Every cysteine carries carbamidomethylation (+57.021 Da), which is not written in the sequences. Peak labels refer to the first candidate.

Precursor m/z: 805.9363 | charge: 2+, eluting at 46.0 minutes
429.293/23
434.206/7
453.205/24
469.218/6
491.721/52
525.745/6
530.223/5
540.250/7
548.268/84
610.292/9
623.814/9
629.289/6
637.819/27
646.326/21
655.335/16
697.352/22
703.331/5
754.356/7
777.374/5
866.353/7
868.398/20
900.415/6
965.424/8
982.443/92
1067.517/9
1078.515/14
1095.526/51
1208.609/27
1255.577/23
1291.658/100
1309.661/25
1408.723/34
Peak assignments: 754.356 is b7, 868.398 is b8, 982.443 is b9, 491.721 is b9^2, 1095.526 is b10, 548.268 is b10^2, 1208.609 is b11, 1309.661 is b12, 655.335 is b12^2, 1408.723 is b13, 965.424 is b9-17, 1291.658 is b12-18, 646.326 is b12-18^2
Proposed peptide: HLSDPFGNNLLTVIA 0.99
Modified residues: none
Theoretical neutral mass: 1609.8464 Da
Error: +7.2 ppm
Explained intensity: 71%
Bonds covered: 7 of 14
Stretches of unproven order: H1-G7, I14-A15

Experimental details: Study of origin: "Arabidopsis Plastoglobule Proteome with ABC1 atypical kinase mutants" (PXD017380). Organism: Arabidopsis thaliana. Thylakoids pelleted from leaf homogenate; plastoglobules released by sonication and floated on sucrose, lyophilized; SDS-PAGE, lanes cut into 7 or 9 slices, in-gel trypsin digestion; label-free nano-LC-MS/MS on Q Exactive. Recorded for this sample: strain: Col-0; time: 2.5 weeks growth; medium: soil, 16 hour photoperiod. The digestion used trypsin. Tandem mass spectra were obtained on Q Exactive.